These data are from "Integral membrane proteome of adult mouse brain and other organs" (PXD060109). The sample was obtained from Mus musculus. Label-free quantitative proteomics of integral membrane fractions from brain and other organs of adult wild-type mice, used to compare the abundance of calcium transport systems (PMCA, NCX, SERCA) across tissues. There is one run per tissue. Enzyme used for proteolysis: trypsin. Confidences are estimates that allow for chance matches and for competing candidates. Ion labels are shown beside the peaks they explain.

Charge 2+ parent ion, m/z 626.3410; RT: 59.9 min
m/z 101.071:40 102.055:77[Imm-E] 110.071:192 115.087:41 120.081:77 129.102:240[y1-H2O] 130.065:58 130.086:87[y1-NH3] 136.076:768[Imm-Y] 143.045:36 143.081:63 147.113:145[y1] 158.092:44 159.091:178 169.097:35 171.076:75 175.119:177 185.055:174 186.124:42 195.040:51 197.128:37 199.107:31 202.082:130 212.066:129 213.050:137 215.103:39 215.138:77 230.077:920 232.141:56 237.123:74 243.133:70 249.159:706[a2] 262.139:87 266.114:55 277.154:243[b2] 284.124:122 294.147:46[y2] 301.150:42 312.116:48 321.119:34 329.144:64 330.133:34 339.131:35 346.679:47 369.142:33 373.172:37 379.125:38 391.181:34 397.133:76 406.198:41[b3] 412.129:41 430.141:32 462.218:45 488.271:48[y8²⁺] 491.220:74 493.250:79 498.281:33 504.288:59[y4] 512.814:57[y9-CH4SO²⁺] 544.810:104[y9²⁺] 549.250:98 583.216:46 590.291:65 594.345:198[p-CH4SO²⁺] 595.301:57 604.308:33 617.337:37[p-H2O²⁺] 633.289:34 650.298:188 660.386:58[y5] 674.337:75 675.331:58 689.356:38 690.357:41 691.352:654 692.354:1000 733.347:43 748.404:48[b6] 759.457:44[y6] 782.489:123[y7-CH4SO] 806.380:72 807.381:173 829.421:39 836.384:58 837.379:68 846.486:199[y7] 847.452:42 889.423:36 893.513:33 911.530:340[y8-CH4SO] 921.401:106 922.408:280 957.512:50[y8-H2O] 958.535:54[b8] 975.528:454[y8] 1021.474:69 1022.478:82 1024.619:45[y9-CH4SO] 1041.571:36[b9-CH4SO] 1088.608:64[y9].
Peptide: YLESVRPLM[+15.9949]K (very high, 99%)
Mods: oxidation on M9
Formula: C56H94N14O16S
Calculated monoisotopic mass: 1250.6693 Da
Error: -1.5 ppm
Cleavages seen: 8 of 9
Source protein: Carnitine O-palmitoyltransferase 1, liver isoform (Cpt1a, P97742)
Protein positions: 186-195
Organism: Mus musculus
Measured neutral mass: 1250.667 Da
Order taken from the database: P7-L8
Probably co-isolated: DNVDDPTGNFR, 2+, precursor 625.28. Ions: y1 175.119, b2 230.077, b3 329.144, y4 493.250, y6 691.352, y7 806.380, y8 921.401